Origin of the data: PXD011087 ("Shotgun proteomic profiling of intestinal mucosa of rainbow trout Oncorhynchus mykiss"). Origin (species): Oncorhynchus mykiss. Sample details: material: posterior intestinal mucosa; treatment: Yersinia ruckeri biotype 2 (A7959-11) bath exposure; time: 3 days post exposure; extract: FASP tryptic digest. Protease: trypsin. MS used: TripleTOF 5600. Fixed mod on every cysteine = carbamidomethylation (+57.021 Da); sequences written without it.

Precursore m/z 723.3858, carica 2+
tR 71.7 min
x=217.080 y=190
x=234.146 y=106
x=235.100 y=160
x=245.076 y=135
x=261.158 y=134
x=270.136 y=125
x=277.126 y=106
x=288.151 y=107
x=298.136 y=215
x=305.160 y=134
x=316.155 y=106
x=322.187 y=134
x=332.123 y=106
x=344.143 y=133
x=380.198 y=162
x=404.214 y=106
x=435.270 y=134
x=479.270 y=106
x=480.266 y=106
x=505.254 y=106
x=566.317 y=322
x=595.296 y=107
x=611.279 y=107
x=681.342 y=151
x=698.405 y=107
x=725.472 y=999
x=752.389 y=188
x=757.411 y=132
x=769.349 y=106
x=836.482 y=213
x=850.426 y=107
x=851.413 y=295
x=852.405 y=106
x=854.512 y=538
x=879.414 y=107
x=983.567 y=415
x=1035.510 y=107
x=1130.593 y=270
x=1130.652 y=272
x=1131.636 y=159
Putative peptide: DTVFEEPINILR
ID confidence: 0.90
Mods: none
Molecular formula: C65H104N16O21
Share of listed intensity explained: 35%
Bond coverage: 5 of 11
What each peak is:
- y6, 725.472
- y7, 854.512
- y8, 983.567
- b3-H2O, 298.136
- b2, 217.080
- a3, 288.151
- b3, 316.155